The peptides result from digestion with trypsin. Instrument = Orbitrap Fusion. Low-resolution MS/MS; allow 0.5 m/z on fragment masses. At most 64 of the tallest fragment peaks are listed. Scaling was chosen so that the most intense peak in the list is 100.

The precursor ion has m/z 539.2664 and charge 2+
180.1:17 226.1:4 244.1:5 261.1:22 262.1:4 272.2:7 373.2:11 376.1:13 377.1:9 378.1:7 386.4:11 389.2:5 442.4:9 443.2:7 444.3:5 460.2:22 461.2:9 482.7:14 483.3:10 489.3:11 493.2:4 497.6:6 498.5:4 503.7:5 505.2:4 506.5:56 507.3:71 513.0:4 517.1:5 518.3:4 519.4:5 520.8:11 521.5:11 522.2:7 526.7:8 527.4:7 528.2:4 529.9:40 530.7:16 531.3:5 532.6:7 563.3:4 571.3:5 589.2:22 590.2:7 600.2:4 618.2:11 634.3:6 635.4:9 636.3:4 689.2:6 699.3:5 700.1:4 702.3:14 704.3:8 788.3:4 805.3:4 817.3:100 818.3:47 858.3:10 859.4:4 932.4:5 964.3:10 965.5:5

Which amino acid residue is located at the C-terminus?
K (lysine).

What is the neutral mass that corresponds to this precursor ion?
1076.518 Da. Working: subtract the proton mass 1.00728 from the m/z, then multiply by 2.

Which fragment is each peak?
389.2 is y3; 460.2 is y4; 589.2 is y5; 702.3 is y6; 817.3 is y7; 964.3 is y8; 482.7 is y8 2+; 376.1 is b3; 489.3 is b4; 618.2 is b5; 689.2 is b6; 571.3 is y5-H2O; 600.2 is b5-H2O; 261.1 is y2 or b2; 529.9 is prec-H2O 2+; 461.2 is y4 13C; 818.3 is y7 13C

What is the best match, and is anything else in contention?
{"IM(+15.99)DLEAQNK": "almost certain"}

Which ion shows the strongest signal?
At m/z 817.3 the ion is y7, which denotes the last 7 residues (DLEAQNK), charge 1+.

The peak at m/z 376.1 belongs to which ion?
The identity of the m/z 376.1 peak is b3: the first 3 residues (IMD), charge 1+.